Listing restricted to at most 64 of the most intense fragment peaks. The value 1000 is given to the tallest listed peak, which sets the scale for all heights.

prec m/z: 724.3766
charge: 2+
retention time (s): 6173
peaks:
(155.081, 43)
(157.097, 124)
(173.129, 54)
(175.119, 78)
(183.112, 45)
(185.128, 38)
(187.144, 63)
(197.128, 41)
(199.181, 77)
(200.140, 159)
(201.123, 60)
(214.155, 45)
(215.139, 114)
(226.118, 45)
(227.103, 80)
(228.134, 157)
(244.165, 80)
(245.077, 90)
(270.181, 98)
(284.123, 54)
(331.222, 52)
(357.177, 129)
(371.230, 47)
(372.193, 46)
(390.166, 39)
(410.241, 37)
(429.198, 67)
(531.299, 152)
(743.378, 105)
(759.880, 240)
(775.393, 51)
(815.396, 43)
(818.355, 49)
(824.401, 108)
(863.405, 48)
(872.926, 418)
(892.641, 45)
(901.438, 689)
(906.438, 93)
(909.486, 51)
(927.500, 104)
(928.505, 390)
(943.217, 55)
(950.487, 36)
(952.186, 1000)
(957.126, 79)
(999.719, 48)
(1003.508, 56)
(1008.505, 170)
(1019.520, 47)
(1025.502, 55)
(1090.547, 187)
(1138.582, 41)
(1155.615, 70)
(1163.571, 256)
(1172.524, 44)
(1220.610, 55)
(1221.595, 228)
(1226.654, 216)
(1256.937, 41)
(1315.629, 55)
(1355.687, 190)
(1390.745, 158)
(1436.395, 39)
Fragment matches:
mz,ion
175.119,y1
928.505,y8
1220.610,y10
228.134,b2
357.177,b3
200.140,a2
Proposed peptide: NIEYPVDLEISR (confidence 90%)
Mods: none | Chemical formula: C64H102N16O22 | Theoretical neutral mass: 1446.7355 Da | Error: +2.2 ppm | Explained intensity: 13%
Another precursor seems to contribute: GVLTGPEYEALDALPDAERR, charge 3, m/z 724.70; its peaks: b2 157.097, b3 270.181, y2 331.222, b4 371.230, y4 531.299, y6 743.378, y8 927.500, y10 1155.615, y11 1226.654, y12 1355.687

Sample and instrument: The biological material was derived from Rattus norvegicus. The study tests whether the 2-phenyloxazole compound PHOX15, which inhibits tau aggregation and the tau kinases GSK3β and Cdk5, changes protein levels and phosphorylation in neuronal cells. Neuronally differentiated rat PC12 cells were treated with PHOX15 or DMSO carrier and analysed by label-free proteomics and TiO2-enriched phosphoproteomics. Enzyme used for proteolysis: trypsin. Data were collected on Q Exactive.